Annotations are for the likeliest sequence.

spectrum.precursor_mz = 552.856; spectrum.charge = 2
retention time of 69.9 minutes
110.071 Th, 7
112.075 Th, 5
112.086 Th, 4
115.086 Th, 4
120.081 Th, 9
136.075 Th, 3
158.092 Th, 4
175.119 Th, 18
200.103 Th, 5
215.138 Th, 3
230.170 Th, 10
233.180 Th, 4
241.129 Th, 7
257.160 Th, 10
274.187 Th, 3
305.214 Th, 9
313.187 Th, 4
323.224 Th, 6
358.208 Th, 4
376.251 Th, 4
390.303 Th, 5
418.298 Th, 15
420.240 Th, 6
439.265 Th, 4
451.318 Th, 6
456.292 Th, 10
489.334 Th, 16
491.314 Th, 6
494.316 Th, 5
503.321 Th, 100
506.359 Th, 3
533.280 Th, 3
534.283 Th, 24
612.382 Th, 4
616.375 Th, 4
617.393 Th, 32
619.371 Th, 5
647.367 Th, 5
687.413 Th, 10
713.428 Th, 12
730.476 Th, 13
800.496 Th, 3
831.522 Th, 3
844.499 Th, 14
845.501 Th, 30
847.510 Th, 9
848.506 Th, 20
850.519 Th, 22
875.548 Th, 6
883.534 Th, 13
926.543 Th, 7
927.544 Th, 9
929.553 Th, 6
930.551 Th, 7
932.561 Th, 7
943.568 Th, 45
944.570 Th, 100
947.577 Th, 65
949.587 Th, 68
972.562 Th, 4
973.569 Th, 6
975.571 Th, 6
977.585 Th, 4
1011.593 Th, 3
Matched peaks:
* 274.187 = y2
* 616.375 = y5
* 687.413 = y6
* 418.298 = b1
* 489.334 = b2
* 617.393 = b3
* 730.476 = b4
* 831.522 = b5
* 494.316 = b6(2+)
* 257.160 = y2-NH3
* 358.208 = y3-NH3
* 390.303 = a1
* 112.086 = imm R-NH3
* 305.214 = cleaved tag
Peptide call: [TMTpro]-LAQLTRV, high
PTMs: a TMTpro tag on the N-terminus; Elemental formula: C43[13C]7H90N12[15N]2O13; Intensity explained: 15%; Stretches of unproven order: none

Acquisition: The sample under study is from Homo sapiens. Protein digestion was performed with trypsin. Fragment spectra were generated by HCD and measured on Orbitrap Exploris 480.